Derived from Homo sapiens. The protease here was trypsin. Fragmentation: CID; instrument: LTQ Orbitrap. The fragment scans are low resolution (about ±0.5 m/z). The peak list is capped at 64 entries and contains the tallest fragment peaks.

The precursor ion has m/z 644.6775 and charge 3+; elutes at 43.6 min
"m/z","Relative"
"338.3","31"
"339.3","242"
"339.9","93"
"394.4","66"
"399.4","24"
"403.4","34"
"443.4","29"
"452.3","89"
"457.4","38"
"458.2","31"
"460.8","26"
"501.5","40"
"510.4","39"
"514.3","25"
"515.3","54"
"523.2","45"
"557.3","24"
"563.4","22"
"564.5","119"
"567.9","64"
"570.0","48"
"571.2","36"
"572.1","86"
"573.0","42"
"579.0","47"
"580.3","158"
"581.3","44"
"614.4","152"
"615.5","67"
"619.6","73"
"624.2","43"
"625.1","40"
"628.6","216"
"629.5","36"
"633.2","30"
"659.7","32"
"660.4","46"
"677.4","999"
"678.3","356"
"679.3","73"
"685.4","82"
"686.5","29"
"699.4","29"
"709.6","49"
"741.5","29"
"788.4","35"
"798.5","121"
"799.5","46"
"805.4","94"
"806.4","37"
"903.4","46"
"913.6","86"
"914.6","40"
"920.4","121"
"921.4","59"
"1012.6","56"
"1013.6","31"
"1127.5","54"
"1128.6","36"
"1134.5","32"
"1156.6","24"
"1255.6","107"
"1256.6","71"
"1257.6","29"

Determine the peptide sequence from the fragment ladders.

The precursor's neutral mass is 1931.011 Da, given m/z 644.6775 and charge 3+.

y ions in order from the C-terminus, measured from water plus a proton (19.018):
y2 338.3: +319.3 = tentatively R + Y, order unknown
y3 452.3: +114.0 = N
y4 523.2: +70.9 = A
y5 580.3: +57.1 = G
y6 677.4: +97.1 = P
y7 805.4: +128.0 = K/Q
y8 920.4: +115.0 = D
y10 1134.5: +214.1 = tentatively D + V, or L/I + T, order unknown
Remaining mass between the last y ion and MH+: 797.5 = an unresolved gap

Reading from the N-terminal end, the b series starts at a proton (1.007):
b? 515.3: +514.3 = an unresolved gap
b? 614.4: +99.1 = V
b? 685.4: +71.0 = A
b? 798.5: +113.1 = L/I
b? 913.6: +115.1 = D
b? 1012.6: +99.0 = V
b? 1255.6: +243.0 = tentatively D + K/Q, or E + N, or G + W, or R + S, order unknown

Combined: (514.3 Da)VALDVD(K/Q)PGAN(319.3 Da). These steps give only the mass of each gap. Leu and Ile weigh the same, so both are written L.

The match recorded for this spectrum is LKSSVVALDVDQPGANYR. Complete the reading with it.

The gap of 514.3 is LKSSV, calculated 514.311.
The gap of 319.3 is YR, calculated 319.164.
Total: 1931.011 Da calculated, 1931.011 Da from the precursor.

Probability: 99%
Labelled peaks: 338.3 y(2), 339.3 y(6)(2+), 452.3 y(3), 457.4 b(9)(2+), 510.4 y(9)(2+), 515.3 b(5), 523.2 y(4), 564.5 b(11)(2+), 567.9 y(10)(2+), 580.3 y(5), 581.3 y(5) 13C, 614.4 b(6), 615.5 b(6) 13C, 628.6 b(12)(2+), 677.4 y(6), 678.3 y(6) 13C, 685.4 b(7), 686.5 b(7) 13C, 709.6 y(13)(2+), 788.4 y(7)-NH3, 798.5 b(8), 799.5 b(8) 13C, 805.4 y(7), 806.4 y(7) 13C, 903.4 y(8)-NH3, 913.6 b(9), 914.6 b(9) 13C, 920.4 y(8), 921.4 y(8) 13C, 1012.6 b(10), 1013.6 b(10) 13C, 1134.5 y(10), 1255.6 b(12), 1256.6 b(12) 13C